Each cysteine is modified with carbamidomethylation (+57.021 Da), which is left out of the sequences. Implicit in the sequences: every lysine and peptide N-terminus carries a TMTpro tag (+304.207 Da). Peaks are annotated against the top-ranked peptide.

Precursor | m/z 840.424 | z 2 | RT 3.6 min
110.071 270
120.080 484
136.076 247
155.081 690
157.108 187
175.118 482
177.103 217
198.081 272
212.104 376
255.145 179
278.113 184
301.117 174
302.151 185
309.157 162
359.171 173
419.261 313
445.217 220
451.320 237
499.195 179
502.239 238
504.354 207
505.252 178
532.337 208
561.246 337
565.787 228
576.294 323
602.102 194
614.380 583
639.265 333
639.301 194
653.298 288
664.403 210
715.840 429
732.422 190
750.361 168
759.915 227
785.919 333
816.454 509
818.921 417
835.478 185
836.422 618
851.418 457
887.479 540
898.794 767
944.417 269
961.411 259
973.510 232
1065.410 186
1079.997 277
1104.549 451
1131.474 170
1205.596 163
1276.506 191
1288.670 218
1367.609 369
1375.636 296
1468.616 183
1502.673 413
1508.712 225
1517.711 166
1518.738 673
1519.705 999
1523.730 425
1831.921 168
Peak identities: y1 175.118, y4 505.252, y5 576.294, y7 851.418, b1 419.261, b2 532.337, b6 1104.549, b8 1288.670, y1-18 157.108, y9-17 1131.474, immonium H 110.071, immonium F 120.080
Candidate peptides:
1. NLCHFQALGCR - very high, 99%
Elemental formula: C65[13C]7H115N21[15N]2O19S2
Theoretical neutral mass: 1678.8357 Da
Bond coverage: 7 of 10
From protein: Pyrroline-5-carboxylate reductase 3 (PYCR3, Q53H96)
Protein positions: 47-57
Taxon: Homo sapiens

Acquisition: In terms of species, the sample is from Homo sapiens. The sample: run type: fraction series; material: spinal cord tissue; extract: high-pH reversed-phase peptide fraction; fraction: 05. Protease: trypsin. Measured on Orbitrap Astral (HCD).